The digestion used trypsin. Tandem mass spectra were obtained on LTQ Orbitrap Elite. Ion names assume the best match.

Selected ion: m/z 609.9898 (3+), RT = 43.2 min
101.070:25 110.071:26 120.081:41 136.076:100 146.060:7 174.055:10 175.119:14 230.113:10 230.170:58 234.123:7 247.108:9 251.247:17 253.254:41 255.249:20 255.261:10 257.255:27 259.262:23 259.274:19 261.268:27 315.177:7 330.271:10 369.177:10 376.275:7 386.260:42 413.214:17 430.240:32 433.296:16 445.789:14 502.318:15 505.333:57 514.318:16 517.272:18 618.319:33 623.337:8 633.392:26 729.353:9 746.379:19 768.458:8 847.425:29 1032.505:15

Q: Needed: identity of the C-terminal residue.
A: That is arginine (R).

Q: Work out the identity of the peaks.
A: imm. Q (101.070), imm. F (120.081), imm. Y (136.076), y1 (175.119), internal QT (230.113), tag ion (230.170), y3-H2O (315.177), y4-NH3 (413.214), y4 (430.240), b2 (505.333), y5 (517.272), y6 (618.319), b3 (633.392), y7-NH3 (729.353), y7 (746.379), y8 (847.425), y10 (1032.505)

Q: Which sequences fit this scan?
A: FK[+229.1629]QYGQTQTSPASR
Probability correct: 99%